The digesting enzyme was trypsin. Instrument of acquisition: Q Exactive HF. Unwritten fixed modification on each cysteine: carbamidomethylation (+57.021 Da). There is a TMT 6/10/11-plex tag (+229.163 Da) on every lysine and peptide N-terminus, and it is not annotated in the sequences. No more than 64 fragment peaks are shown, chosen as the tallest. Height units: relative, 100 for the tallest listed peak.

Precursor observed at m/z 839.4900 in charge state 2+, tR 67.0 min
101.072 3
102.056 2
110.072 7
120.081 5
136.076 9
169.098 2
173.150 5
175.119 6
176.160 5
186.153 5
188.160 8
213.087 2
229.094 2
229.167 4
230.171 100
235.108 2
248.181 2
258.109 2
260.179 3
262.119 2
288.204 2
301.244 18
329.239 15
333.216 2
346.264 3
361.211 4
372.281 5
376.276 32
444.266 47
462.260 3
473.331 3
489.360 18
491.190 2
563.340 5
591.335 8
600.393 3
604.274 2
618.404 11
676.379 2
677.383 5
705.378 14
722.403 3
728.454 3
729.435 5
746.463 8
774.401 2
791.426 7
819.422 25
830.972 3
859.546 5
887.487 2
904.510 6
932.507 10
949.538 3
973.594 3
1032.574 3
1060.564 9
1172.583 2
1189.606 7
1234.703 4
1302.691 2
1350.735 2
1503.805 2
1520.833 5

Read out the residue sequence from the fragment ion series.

The neutral mass calculated from the precursor m/z 839.4900 and charge 2+ is 1676.965 Da.

From a start of water plus a proton (19.018), the y ions read from the C-terminal end:
y1 376.276: +357.258 = K(+229.16)
y2 489.360: +113.084 = L/I
y3 618.404: +129.044 = E
y4 746.463: +128.059 = Q
y5 859.546: +113.083 = L/I
y6 973.594: +114.048 = N
y8 1234.703: +261.109 = maybe F + N; order not shown
Gap from the last y ion to MH+: 443.27 = maybe D + V, after taking off the terminal +229.16; order not shown

b-ion ladder, read starting at the N-terminus, from a single proton (1.007):
b1 329.239: +328.232 = V with the terminal +229.16
b2 444.266: +115.027 = D
b3 591.335: +147.069 = F
b4 705.378: +114.043 = N
b5 819.422: +114.044 = N
b6 932.507: +113.085 = L/I
b7 1060.564: +128.057 = Q
b8 1189.606: +129.042 = E
b9 1302.691: +113.085 = L/I
Mass difference, last b ion to MH+ minus H2O: 357.27 = K(+229.16)

Match = VDFNNLQELK, mass (calc.) = 1676.950 Da. The mass differences alone cannot distinguish L from I.

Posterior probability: 99%
Matched peaks: imm Q = 101.072, imm E = 102.056, imm F = 120.081, internal NN = 229.094, whole tag = 230.171, internal QE = 258.109, internal FN = 262.119, a(1) = 301.244, b(1) = 329.239, y(1) = 376.276, b(2) = 444.266, y(2) = 489.360, internal DFNN = 491.190, a(3) = 563.340, b(3) = 591.335, y(3)-H2O = 600.393, y(3) = 618.404, a(4) = 677.383, b(4) = 705.378, y(4)-H2O = 728.454, y(4)-NH3 = 729.435, y(4) = 746.463, a(5) = 791.426, b(5) = 819.422, p-NH3^2 = 830.972, y(5) = 859.546, a(6) = 904.510, b(6) = 932.507, y(6) = 973.594, a(7) = 1032.574, b(7) = 1060.564, b(8)-NH3 = 1172.583, b(8) = 1189.606, y(8) = 1234.703, b(9) = 1302.691